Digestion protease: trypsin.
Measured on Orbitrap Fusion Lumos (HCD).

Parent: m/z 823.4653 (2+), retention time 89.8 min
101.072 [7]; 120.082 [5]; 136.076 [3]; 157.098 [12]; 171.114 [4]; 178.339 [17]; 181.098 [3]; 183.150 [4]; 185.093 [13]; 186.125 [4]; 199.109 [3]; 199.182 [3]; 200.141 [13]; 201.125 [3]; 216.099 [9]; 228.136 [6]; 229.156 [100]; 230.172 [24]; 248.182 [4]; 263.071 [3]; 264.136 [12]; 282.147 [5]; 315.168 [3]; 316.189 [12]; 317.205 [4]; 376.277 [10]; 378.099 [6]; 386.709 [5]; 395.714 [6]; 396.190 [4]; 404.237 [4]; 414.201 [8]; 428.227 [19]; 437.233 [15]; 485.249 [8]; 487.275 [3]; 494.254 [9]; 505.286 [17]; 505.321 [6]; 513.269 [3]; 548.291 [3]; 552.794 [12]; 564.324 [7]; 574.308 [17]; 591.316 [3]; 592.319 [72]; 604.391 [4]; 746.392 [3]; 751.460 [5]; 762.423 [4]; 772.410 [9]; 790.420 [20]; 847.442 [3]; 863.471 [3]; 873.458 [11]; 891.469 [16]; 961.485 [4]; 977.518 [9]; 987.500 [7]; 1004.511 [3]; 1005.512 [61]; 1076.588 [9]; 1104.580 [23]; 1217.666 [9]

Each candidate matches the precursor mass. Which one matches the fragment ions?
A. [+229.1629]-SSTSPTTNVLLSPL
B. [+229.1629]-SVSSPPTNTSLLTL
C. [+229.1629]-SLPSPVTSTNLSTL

Answer: A, [+229.1629]-SSTSPTTNVLLSPL. How many b and y ions match? 11 for A, 1 for B and 1 for C.

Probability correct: 0.99
Peak labels:
- 229.156: y2
- 592.319: b4
- 1005.512: b8
- 230.172: tag ion
- 1104.580: b9
- 790.420: b6
- 574.308: b4-H2O
- 505.286: b3
- 891.469: b7
- 185.093: int SP
- 316.189: y3
- 157.098: int SP-CO
- 873.458: b7-H2O
- 772.410: b6-H2O
- 216.099: int TN
- 1076.588: a9
- 977.518: a8
- 1217.666: b10
- 414.201: int PTTN
- 564.324: a4
- 987.500: b8-H2O
- 404.237: b2
- 317.205: b1
- 171.114: int PT-CO
- 762.423: a6
- 201.125: int LS
- 199.109: int PT
- 181.098: int PT-H2O
- 513.269: int PTTNV
- 487.275: b3-H2O
- 315.168: int TNV
- 863.471: a7